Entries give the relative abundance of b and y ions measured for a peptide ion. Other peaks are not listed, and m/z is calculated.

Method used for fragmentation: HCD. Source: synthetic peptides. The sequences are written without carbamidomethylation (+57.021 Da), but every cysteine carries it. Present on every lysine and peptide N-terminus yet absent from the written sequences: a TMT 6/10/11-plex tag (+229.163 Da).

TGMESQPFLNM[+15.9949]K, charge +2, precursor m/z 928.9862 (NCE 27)
331.218	2	b1
376.276	3	y1
519.280	1	b3
637.354	1	y3
648.322	3	b4
735.354	2	b5
863.413	7	b6
897.507	100	y5
994.559	4	y6
1220.618	1	b9

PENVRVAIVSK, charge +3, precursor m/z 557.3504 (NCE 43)
376.276	48	y1
413.243	40	b5 2+
456.266	43	b2
462.777	6	b6 2+
463.308	100	y2
498.295	20	b7 2+
501.337	4	y7 2+
550.871	6	y8 2+
554.837	14	b8 2+
562.376	70	y3
570.308	79	b3
604.372	4	b9 2+
607.893	15	y9 2+
647.888	5	b10 2+
669.377	25	b4
672.414	8	y10 2+
675.460	25	y4
746.497	32	y5
845.566	14	y6
995.584	4	b7
1108.668	2	b8

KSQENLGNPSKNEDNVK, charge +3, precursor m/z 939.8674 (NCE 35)
294.218	3	b1 2+
376.276	85	y1
466.284	11	b4 2+
475.344	22	y2
523.306	38	b5 2+
579.848	8	b6 2+
587.428	50	b1
589.387	100	y3
608.359	19	b7 2+
652.882	12	y7 2+
665.380	47	b8 2+
674.460	14	b2
696.398	7	y8 2+
704.414	28	y4
744.925	96	y9 2+
801.946	15	y10 2+
830.457	21	y11 2+
833.457	21	y5
886.999	7	y12 2+
931.561	29	b4
936.051	18	b11 2+
944.020	10	y13 2+
947.500	42	y6
993.073	12	b12 2+
1045.604	47	b5
1057.594	14	b13 2+
1072.571	4	y15 2+
1115.108	60	b14 2+
1116.087	22	y16 2+
1158.688	25	b6
1172.129	22	b15 2+
1215.710	24	b7
1221.663	17	b16 2+
1304.757	12	y7
1329.753	93	b8
1391.789	10	y8
1488.842	36	y9
1513.838	8	b10
1659.907	10	y11

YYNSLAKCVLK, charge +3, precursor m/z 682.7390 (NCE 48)
376.276	100	y1
393.234	86	b1
489.360	40	y2
556.297	28	b2
588.428	13	y3
670.340	40	b3
729.894	8	b8 2+
748.459	19	y4
757.372	47	b4
870.456	26	b5
941.493	20	b6

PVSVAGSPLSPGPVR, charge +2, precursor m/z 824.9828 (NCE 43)
175.119	60	y1
327.223	15	b1
371.240	12	y3
426.291	75	b2
428.262	7	y4
513.323	100	b3
525.314	63	y5
612.392	52	b4
683.429	40	b5
740.450	43	b6
822.483	38	y8
827.482	67	b7
909.515	11	y9
966.537	35	y10
1037.574	63	y11
1124.651	6	b10
1136.642	20	y12
1223.674	49	y13
1322.743	20	y14
1474.847	17	b14

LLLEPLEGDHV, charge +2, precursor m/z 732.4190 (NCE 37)
255.145	54	y2
343.254	36	b1
370.172	8	y3
427.194	17	y4
456.338	41	b2
556.236	7	y5
569.422	38	b3
669.320	1	y6
673.880	13	b10 2+
698.465	100	b4
766.373	18	y7
795.518	8	b5
895.416	1	y8
908.602	13	b6
1008.500	2	y9
1037.644	9	b7
1094.666	4	b8
1121.584	2	y10
1209.693	29	b9

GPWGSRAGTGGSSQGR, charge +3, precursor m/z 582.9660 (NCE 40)
175.119	100	y1
232.140	13	y2
287.192	35	b1
360.199	6	y3
435.743	23	b6 2+
447.231	10	y4
534.263	10	y5
550.296	10	b9 2+
570.324	39	b3
589.287	10	y13 2+
591.284	19	y6
607.317	26	b11 2+
627.345	35	b4
648.306	48	y7
650.833	29	b12 2+
682.327	6	y14 2+
694.349	23	b13 2+
714.377	19	b5
730.853	23	y15 2+
749.354	26	y8
758.379	13	b14 2+
786.889	32	b15 2+
806.375	61	y9
877.412	58	y10

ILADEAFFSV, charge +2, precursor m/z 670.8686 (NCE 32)
118.086	3	y1
205.118	30	y2
343.254	9	b1
352.187	6	y3
456.338	6	b2
527.375	6	b3
642.402	16	b4
771.445	34	b5
842.482	100	b6
989.551	65	b7
1136.619	8	b8